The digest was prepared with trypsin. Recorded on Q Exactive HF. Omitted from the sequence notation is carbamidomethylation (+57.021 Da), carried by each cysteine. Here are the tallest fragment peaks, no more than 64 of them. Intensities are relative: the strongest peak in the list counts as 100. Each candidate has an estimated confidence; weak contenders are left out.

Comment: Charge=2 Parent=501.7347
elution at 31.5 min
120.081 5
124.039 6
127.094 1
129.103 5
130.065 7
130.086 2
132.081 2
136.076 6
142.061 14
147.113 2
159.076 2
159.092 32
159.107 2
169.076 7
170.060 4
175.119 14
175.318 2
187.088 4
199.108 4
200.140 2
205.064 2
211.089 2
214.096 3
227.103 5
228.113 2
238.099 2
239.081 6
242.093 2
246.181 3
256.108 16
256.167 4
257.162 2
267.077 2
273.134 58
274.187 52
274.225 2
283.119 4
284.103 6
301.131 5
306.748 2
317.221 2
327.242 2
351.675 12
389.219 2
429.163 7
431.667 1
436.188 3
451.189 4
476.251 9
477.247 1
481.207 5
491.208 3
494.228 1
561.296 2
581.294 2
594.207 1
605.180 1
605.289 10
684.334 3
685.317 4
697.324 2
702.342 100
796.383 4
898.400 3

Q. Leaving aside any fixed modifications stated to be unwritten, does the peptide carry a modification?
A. No.

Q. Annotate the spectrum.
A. {"y1 +R": 175.119, "y2 +V": 274.187, "y3 +D": 389.219, "y4 +S": 476.251, "y5 +E": 605.289, "y6 +P": 702.342, "y6(2+)": 351.675, "b2 +NW": 301.131, "y2-17": 257.162, "y6-18": 684.334, "y6-17": 685.317, "b2-18": 283.119, "b2-17": 284.103, "a2": 273.134, "int PE-28": 199.108, "int PE": 227.103, "int PESD": 429.163, "immonium W": 159.092}

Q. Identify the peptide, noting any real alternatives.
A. NWPESDVR
Certainty: firm, 99%
Close rivals: none close

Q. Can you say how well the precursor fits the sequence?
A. The error is -1.8 ppm, given a calculated m/z of 501.7356.

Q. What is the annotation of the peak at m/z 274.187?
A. m/z 274.187 is labelled y2, which refers to the last 2 residues (VR), charge 1+.